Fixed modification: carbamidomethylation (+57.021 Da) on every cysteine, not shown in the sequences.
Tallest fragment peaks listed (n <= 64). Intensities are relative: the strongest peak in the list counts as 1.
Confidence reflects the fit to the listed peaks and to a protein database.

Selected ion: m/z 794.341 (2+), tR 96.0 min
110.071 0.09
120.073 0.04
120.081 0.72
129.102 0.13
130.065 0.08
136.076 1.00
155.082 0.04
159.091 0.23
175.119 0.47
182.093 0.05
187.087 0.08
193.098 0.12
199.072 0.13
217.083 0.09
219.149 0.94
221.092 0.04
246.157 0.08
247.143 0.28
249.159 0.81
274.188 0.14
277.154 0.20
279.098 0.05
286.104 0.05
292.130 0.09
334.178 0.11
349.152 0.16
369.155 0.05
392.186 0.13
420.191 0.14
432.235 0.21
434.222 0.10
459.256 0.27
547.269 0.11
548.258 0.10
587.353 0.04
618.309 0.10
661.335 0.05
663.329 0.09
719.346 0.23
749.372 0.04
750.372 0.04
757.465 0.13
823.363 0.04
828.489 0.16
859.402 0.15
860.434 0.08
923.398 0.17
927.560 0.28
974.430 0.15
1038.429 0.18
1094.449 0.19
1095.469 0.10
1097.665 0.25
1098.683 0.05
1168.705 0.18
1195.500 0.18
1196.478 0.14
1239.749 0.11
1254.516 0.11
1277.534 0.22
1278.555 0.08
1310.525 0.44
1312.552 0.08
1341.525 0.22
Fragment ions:
  120.081 immonium F
  159.091 immonium W
  175.119 y1
  219.149 a2
  247.143 b2
  334.178 b3
  923.398 y8
  1038.429 y9
  1254.516 y11
  1341.525 y12
Possible peptides: {"FVSSEDGMTADWSR": "90%"}
Modifications: none; Elemental formula: C67H98N18O25S; Monoisotopic mass: 1586.6671 Da; Explained intensity: 29%

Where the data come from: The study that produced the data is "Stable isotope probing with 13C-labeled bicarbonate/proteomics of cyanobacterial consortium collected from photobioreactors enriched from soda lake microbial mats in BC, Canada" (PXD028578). Cell pellets lysed in SDT buffer with bead beating and heating; FASP tryptic digestion; nanoLC on 50 cm PepMap C18 column, 260 min gradient, Q Exactive Plus Orbitrap; 13C/12C of peptides by Calis-p. The sample: organism: cyanobacterial consortium (Candidatus Phormidium alkaliphilum with heterotrophic bacteria); material: cell pellet; treatment: 13C-bicarbonate (2% 13C); setting: stirred photobioreactor, 16:8 h light:dark. The proteins underwent trypsin digestion. Fragmented by HCD.